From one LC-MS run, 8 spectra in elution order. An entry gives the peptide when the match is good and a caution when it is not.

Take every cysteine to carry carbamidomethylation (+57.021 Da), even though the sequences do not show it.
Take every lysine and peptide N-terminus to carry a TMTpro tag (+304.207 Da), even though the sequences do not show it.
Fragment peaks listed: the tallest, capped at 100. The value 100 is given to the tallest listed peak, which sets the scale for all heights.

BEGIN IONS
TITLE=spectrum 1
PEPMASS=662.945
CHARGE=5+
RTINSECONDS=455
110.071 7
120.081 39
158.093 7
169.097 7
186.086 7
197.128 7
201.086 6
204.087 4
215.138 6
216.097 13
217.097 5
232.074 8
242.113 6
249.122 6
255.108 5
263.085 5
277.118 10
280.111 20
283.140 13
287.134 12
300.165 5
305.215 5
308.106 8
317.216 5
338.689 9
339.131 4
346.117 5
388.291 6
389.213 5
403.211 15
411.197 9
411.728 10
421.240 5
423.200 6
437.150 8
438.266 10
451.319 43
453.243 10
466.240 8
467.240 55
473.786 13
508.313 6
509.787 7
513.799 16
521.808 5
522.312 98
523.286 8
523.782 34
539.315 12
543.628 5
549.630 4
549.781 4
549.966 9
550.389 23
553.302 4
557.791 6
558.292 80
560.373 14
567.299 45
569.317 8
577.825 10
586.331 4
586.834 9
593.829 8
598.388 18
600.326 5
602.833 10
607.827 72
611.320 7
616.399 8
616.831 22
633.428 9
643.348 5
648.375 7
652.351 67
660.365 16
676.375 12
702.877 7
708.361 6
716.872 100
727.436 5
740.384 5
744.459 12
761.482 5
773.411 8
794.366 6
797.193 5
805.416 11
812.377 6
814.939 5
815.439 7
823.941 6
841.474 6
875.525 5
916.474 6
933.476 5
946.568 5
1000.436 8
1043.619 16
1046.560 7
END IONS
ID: none found

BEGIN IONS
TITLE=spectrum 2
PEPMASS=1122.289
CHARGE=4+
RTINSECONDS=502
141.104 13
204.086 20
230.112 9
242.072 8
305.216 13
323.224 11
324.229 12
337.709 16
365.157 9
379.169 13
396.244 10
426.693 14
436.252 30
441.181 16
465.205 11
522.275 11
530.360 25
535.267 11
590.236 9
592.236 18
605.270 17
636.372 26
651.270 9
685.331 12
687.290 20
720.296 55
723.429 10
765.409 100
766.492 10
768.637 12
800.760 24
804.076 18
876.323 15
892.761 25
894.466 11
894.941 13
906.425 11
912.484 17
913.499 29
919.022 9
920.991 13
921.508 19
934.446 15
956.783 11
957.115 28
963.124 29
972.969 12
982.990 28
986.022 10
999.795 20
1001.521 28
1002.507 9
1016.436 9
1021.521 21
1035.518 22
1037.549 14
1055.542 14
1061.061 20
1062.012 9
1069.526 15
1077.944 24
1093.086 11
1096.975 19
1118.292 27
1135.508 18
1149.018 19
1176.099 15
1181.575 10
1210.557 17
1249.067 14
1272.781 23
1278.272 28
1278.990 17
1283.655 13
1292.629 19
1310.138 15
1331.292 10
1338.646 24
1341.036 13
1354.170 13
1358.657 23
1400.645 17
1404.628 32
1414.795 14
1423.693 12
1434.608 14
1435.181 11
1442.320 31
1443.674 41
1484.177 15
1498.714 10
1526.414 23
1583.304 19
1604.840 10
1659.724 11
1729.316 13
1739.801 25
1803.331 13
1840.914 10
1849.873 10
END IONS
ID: MSLEFPTGDSTQPN[Deamidated]GGLSHTGTPKPSGVQMDQPCCR via the M+2 peak (confidence 30%); or MSLEFPTGDSTQPNGGLSHTGTPKPSGVQMDQPCCR via the M+3 peak (confidence 30%); or MSLEFPTGDSTQPNGGLSHTGTPKPSGVQ[Deamidated]MDQPCCR via the M+2 peak (confidence 25%); or something else (confidence 15%)
Deamidation and a 13C precursor both add about 1 Da.
Protein's organism: Homo sapiens
Fragment annotation, taking the likeliest candidate: 305.216 (whole tag) | 436.252 (b1) | 592.236 (y4) | 636.372 (b3) | 720.296 (y5) | 765.409 (b4) | 894.466 (b5-H2O) | 912.484 (b5) | 1210.557 (b21++) | 1434.608 (y12) | 1435.181 (y24-NH3++) | 1443.674 (y24++) | 1498.714 (y25-H2O++) | 1729.316 (y30-H2O++) | 1849.873 (b15-H2O)

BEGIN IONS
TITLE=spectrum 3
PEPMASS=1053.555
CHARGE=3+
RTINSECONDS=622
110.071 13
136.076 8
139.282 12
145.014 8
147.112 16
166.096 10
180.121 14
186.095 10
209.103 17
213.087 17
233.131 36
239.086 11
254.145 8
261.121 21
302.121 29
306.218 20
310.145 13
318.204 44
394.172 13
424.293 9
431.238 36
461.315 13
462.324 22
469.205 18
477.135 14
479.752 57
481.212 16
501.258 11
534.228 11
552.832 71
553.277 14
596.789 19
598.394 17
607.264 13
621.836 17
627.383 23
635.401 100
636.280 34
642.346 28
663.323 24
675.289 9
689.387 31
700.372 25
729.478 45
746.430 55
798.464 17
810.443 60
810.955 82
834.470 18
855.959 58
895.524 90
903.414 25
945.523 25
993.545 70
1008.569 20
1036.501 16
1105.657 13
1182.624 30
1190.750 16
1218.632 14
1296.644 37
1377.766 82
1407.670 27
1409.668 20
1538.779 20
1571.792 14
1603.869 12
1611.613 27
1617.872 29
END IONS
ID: RPVAVYNLCLELEDGDNPYPSK via the M+1 peak (confidence 90%)
PTMs: only the fixed ones
Formula: C128[13C]14H223N31[15N]4O43S
Cleavages seen: 8 of 21
Protein's organism: Homo sapiens
Fragment annotation: 136.076 (imm. Y) | 318.204 (y3++) | 461.315 (b1) | 552.832 (b7++) | 635.401 (y3) | 689.387 (b9++) | 798.464 (y4) | 810.443 (b11++) | 895.524 (y5) | 1296.644 (y9) | 1377.766 (b9) | 1407.670 (y10-H2O) | 1538.779 (y11)

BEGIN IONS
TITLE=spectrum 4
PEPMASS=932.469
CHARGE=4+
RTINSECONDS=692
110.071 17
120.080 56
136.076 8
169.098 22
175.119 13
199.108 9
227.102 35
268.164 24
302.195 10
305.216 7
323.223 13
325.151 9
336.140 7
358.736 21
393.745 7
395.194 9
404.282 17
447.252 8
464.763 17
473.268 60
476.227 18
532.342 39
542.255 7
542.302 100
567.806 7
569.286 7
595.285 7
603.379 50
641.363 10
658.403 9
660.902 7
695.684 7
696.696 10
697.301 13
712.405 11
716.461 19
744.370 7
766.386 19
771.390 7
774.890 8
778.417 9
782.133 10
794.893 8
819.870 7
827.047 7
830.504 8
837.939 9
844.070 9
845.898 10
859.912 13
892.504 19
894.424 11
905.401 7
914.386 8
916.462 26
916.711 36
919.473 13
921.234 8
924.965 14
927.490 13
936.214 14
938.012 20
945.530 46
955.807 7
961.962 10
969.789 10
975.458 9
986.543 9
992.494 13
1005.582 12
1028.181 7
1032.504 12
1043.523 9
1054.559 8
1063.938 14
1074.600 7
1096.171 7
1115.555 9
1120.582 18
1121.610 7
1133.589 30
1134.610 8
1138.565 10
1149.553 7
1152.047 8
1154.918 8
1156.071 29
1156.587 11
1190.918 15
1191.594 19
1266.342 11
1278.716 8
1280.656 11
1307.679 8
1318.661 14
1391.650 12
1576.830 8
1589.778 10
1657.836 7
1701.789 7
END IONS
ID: VQALNDMGFAPEPAVVMGHSGEDLPM[Oxidation]VAPGNVR via the M+1 peak (confidence 55%); or VQALNDMGFAPEPAVVM[Oxidation]GHSGEDLPMVAPGNVR via the M+1 peak (confidence 20%); or VQALNDMGFAPEPAVVMGHSGEDLP[Oxidation]MVAPGNVR via the M+1 peak (confidence 5%); or something else (confidence 20%)
Same sequence; the site is what is uncertain.
Fragment annotation, taking the likeliest candidate: 110.071 (imm. H) | 120.080 (imm. F) | 175.119 (y1) | 268.164 (int(PAV)) | 305.216 (whole tag) | 395.194 (int(APEP)) | 404.282 (b1) | 532.342 (b2) | 542.302 (y5) | 603.379 (b3) | 712.405 (y7) | 716.461 (b4) | 830.504 (b5) | 892.504 (y9-CH4SO) | 945.530 (b6) | 1005.582 (y10-CH4SO) | 1133.589 (b8) | 1280.656 (b9) | 1657.836 (b13-NH3)

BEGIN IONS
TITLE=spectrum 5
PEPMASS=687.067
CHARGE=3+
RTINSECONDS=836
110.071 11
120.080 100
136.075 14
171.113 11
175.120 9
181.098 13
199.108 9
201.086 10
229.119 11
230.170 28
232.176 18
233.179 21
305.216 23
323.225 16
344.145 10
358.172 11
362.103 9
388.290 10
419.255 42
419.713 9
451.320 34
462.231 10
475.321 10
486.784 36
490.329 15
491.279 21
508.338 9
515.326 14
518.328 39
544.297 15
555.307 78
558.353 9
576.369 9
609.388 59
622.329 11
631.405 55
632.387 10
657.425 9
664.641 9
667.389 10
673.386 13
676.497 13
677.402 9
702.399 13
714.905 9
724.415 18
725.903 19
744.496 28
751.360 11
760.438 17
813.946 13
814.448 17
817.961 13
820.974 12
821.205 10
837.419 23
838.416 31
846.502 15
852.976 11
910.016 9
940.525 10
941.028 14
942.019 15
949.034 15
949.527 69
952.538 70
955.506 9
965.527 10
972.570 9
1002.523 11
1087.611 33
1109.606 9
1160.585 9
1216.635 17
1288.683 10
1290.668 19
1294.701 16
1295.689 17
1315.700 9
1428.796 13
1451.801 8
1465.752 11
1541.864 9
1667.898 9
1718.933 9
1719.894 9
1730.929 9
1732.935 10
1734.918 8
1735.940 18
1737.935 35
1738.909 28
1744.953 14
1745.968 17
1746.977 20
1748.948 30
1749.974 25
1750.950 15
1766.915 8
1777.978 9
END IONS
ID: NVLIVEDIIDTGK + a sodium ion in place of a proton (+21.982 Da) (site open) (confidence 90%)
Protein's organism: Homo sapiens
Fragment annotation: 305.216 (whole tag) | 344.145 (int(VED)) | 419.255 (b1) | 451.320 (y1) | 486.784 (y6++) | 490.329 (a2) | 508.338 (y2) | 518.328 (b2) | 544.297 (y7++) | 609.388 (y3) | 631.405 (b3) | 714.905 (y10++) | 744.496 (b4) | 820.974 (y12++) | 972.570 (y6) | 1087.611 (b7) | 1216.635 (y8) | 1315.700 (y9) | 1428.796 (y10) | 1541.864 (y11)

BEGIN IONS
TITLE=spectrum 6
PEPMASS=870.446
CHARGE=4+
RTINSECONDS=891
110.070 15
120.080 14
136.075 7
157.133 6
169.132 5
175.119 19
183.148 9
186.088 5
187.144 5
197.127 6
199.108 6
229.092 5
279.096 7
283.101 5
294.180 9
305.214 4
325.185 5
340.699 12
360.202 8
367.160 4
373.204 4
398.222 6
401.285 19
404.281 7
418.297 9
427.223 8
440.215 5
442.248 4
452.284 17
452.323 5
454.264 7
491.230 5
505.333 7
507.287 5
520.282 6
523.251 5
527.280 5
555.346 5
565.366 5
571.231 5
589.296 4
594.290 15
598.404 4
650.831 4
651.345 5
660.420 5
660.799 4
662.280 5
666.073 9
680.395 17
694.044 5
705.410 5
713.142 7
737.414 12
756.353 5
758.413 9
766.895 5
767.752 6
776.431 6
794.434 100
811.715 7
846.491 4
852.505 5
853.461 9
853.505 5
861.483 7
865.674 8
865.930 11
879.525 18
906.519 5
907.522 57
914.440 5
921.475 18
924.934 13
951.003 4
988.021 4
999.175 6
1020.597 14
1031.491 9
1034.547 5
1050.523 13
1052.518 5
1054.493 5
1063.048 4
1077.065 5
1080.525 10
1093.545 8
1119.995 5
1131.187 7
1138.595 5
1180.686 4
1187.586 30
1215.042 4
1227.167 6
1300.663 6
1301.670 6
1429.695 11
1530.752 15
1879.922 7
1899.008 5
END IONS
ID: FLDGGLLANNPTLDAMTEIHEYNQDLIR via the M+1 peak (confidence 98%)
PTMs: only the fixed ones
Formula: C147[13C]7H242N38[15N]2O49S
Cleavages seen: 17 of 27
Protein's organism: Homo sapiens
Fragment annotation: 110.070 (imm. H) | 120.080 (imm. F) | 136.075 (imm. Y) | 175.119 (y1) | 186.088 (int(AN)) | 199.108 (int(PT)) | 229.092 (int(NN)) | 305.214 (whole tag) | 401.285 (y3) | 452.284 (b1) | 565.366 (b2) | 594.290 (y9++) | 650.831 (y10++) | 680.395 (b3) | 737.414 (b4) | 758.413 (y6) | 776.431 (b5-H2O) | 794.434 (b5) | 865.930 (precursor-NH3++++) | 879.525 (a6) | 907.522 (b6) | 914.440 (y24+++) | 921.475 (y7) | 1020.597 (b7) | 1031.491 (y17++) | 1050.523 (y8) | 1187.586 (y9) | 1300.663 (y10) | 1301.670 (y10 iso1) | 1429.695 (y11) | 1530.752 (y12)

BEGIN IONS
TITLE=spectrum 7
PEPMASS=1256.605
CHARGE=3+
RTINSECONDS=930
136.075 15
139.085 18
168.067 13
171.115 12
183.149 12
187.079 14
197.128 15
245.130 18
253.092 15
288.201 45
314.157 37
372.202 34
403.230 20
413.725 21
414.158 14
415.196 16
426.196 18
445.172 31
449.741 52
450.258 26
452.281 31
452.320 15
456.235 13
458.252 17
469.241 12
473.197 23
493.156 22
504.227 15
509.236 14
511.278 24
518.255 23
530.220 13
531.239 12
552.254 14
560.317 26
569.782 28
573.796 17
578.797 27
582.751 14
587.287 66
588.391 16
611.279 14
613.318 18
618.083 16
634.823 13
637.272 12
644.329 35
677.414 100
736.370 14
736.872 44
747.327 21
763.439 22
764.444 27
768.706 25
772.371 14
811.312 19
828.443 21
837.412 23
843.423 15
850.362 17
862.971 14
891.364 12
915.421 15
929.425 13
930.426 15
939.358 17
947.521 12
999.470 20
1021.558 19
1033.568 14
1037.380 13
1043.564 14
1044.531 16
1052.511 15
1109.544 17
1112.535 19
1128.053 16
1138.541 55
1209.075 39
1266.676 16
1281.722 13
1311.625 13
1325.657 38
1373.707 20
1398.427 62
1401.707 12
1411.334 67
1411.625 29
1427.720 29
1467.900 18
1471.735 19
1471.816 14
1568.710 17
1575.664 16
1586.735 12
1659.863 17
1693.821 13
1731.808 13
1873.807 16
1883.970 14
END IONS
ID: FYQTAEELNASTLMNYCAEIIASHWDDLR via the M+2 peak (confidence 80%); or something else (confidence 20%)
Fragment annotation: 136.075 (imm. Y) | 288.201 (y2) | 403.230 (y3) | 452.281 (b1) | 518.255 (y4) | 613.318 (y10++) | 999.470 (y8) | 1044.531 (b6) | 1112.535 (y9) | 1471.735 (b10) | 1568.710 (y13-NH3)

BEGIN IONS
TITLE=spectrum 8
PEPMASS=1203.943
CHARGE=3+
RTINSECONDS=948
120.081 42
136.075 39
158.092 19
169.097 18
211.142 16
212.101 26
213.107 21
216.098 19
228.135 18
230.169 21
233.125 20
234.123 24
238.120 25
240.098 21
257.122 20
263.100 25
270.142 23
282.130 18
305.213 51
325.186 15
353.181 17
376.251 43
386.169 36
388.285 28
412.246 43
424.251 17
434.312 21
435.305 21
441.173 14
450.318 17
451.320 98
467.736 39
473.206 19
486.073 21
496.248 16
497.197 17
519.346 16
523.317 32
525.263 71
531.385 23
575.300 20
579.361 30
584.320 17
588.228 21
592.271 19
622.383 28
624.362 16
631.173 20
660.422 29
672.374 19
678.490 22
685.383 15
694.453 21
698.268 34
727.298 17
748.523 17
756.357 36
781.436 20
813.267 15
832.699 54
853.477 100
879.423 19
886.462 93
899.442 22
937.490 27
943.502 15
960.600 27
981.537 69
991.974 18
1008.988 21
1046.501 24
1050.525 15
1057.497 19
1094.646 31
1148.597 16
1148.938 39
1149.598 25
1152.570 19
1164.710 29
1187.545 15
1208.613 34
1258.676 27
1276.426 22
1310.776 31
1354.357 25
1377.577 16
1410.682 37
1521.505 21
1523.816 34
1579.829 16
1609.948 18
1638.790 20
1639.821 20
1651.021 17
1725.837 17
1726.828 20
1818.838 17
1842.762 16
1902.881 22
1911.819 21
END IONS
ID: AFTFDYVFDIDSQQEQIYIQCIEK via the M+1 peak (confidence 90%)
PTMs: only the fixed ones
Formula: C153[13C]14H248N32[15N]4O50S
Cleavages seen: 11 of 23
Protein's organism: Homo sapiens
Fragment annotation: 120.081 (imm. F) | 136.075 (imm. Y) | 305.213 (whole tag) | 376.251 (b1) | 386.169 (int(QQE)) | 451.320 (y1) | 523.317 (b2) | 624.362 (b3) | 853.477 (y4) | 886.462 (b5) | 981.537 (y5) | 1148.597 (b7) | 1149.598 (b7 iso1) | 1410.682 (b9) | 1638.790 (b11) | 1725.837 (b12) | 1726.828 (b12 iso1)

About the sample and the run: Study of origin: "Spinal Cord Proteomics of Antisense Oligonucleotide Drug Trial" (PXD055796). The sample analysed here came from Homo sapiens. Post-mortem spinal cord tissue from C9orf72 ALS patients treated with the antisense oligonucleotide BIIB078, untreated C9orf72 ALS cases and controls was profiled by global proteomics to assess target engagement and proteome changes. Samples were TMT-multiplexed in two batches, each fractionated offline by high-pH reversed-phase chromatography. Urea lysis, LysC/trypsin digestion, HLB desalting, TMT labelling with a pooled internal standard per batch, high-pH reversed-phase offline fractionation, nano C18 180-min gradient, data-dependent HCD MS/MS on Orbitrap Astral. The protease here was trypsin. Fragmentation by HCD; spectra measured on Orbitrap Astral.